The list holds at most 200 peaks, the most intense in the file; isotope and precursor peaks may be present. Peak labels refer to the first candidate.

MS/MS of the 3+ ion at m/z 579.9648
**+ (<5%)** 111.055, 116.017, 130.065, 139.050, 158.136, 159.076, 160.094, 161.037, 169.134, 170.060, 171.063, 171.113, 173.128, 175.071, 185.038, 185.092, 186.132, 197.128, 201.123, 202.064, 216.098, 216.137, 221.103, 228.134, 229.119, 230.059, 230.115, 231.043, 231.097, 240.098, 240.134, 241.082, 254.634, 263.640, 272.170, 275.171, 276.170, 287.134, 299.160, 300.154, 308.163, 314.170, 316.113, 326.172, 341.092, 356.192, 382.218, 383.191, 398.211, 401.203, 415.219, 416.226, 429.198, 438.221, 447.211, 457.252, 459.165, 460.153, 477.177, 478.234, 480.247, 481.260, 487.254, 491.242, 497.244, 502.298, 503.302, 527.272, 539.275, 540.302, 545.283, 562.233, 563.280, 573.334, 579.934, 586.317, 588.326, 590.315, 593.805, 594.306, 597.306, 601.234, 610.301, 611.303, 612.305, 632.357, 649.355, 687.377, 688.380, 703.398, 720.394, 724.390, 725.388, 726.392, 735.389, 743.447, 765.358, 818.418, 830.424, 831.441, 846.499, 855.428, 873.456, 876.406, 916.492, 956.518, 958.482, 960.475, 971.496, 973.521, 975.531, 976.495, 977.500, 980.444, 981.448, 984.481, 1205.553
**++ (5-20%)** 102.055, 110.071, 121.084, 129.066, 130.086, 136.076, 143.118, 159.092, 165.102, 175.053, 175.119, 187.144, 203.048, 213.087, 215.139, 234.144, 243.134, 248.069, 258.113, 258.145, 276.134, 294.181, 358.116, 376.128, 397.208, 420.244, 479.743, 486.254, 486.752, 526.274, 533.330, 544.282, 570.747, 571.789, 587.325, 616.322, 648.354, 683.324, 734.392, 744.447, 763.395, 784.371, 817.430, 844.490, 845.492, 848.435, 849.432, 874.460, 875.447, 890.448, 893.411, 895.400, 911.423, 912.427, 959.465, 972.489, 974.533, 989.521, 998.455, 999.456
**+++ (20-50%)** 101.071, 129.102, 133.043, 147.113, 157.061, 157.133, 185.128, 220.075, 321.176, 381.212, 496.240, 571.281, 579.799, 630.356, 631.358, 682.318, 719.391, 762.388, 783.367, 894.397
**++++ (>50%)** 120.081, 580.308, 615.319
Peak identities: 147.113 is y1 +K, 234.144 is y2 +S, 321.176 is y3 +S, 420.244 is y4 +V, 533.330 is y5 +I, 648.354 is y6 +D, 719.391 is y7 +A, 848.435 is y8 +E, 976.495 is y9 +Q, 457.252 is b4, 544.282 is b5 +S, 615.319 is b6 +A, 308.163 is b6^2, 762.388 is b7 +F, 890.448 is b8 +Q, 1205.553 is b11 +EAD, 129.102 is y1-18, 130.086 is y1-17, 216.137 is y2-18, 830.424 is y8-18, 958.482 is y9-18, 959.465 is y9-17, 479.743 is y9-18^2, 120.081 is b2-17^2, 526.274 is b5-18, 263.640 is b5-18^2, 597.306 is b6-18, 299.160 is b6-18^2, 587.325 is a6, 734.392 is a7, 300.154 is internal ADI, 316.113 is internal EAD, 415.219 is internal DIVS, 429.198 is internal EADI, 101.071 is Imm-Q, 102.055 is Imm-E, 480.247 is y9-18^2+i, 527.272 is b5-18+i, 545.283 is b5+i, 588.326 is a6+i, 616.322 is b6+i, 649.355 is y6+i, 720.394 is y7+i, 735.389 is a7+i, 763.395 is b7+i, 849.432 is y8+i, 960.475 is y9-17+i, 977.500 is y9+i
Top hit: RVNSSAFQEADIVSSK (99%)
Chemical formula: C73H120N22O27; Error: +1.9 ppm; Explained intensity: 33%; Bonds covered: 12 of 15; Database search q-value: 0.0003; Precursor neutral mass: 1736.873 Da
Likely co-fragmented peptide: C(cam)SQTWDSFK (2+, m/z 579.75): 248.069 is b2, 294.181 is y2, 376.128 is b3, 381.212 is y3, 477.177 is b4, 496.240 is y4, 682.318 is y5, 783.367 is y6, 911.423 is y7, 998.455 is y8

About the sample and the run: Organisms in this study: Mus musculus and Rattus norvegicus. The digestion used trypsin. For these spectra the fragmentation method was HCD.